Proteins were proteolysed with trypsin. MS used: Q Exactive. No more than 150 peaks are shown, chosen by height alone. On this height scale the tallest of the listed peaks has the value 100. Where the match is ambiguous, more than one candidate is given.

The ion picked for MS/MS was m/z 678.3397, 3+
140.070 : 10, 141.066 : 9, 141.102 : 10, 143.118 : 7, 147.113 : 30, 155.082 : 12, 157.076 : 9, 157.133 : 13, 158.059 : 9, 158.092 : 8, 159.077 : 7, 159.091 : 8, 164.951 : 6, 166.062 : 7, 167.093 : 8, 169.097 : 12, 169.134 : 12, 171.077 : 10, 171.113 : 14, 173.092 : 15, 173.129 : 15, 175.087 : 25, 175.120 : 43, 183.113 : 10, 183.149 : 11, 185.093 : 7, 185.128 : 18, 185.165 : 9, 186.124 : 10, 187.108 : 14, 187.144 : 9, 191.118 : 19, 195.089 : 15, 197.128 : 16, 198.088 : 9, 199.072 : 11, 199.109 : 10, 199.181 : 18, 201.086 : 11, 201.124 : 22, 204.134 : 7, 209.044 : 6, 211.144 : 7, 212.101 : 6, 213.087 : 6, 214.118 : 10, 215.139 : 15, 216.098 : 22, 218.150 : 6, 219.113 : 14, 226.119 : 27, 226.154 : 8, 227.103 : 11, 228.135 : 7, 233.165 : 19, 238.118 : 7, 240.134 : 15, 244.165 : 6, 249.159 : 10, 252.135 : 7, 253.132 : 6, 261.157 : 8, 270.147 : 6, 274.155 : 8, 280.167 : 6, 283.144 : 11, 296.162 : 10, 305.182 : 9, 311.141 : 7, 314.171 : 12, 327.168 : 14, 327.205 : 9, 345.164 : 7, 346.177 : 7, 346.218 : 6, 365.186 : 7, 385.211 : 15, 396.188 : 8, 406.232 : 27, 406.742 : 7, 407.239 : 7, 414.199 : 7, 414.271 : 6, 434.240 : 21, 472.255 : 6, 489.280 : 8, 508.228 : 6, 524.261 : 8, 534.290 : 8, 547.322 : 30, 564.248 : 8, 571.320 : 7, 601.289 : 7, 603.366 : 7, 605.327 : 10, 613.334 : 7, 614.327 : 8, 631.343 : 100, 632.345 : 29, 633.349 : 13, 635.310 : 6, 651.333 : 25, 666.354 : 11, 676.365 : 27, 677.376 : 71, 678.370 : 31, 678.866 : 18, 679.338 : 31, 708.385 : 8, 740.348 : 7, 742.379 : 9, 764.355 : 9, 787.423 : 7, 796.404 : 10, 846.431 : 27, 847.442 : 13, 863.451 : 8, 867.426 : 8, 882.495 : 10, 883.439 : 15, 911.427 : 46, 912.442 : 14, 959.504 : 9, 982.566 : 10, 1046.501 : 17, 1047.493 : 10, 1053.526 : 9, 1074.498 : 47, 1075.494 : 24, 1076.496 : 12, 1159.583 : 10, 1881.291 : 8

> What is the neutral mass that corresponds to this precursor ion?
Neutral mass = 3 × (m/z − 1.00728) = 2031.997 Da.

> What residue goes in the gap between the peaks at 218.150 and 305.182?
The interval measures 87.032 and matches serine (S), residue mass 87.032.

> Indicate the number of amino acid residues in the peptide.
17 amino acid residues.

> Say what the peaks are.
y6 631.343, b8 1074.498, b7 911.427, y1 147.113, y6 13C 632.345, y8 846.431, y4 406.232, b8 13C 1075.494, y2-17 201.124, a8 1046.501, a7 883.439, internal-PQT 327.168, y6 13C2 633.349, b8 13C2 1076.496, y9 959.504, y3 305.182, y7-17 742.379, b6 764.355, y6-17 614.327, b4 564.248, y5 534.290, y4 13C 407.239, internal-PQTS 414.199, y6-18 613.334, y2 218.150

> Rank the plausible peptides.
YDERVTFYLSQPQTSAK (0.99)

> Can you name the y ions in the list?
y1, y2, y3, y4, y5, y6, y8 and y9.

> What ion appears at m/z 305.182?
The peak at m/z 305.182 is y3: the last 3 residues (SAK), charge 1+.

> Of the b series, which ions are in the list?
b4, b6, b7 and b8.

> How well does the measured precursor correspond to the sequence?
Theoretical m/z = 678.3373, thus error = +3.5 ppm.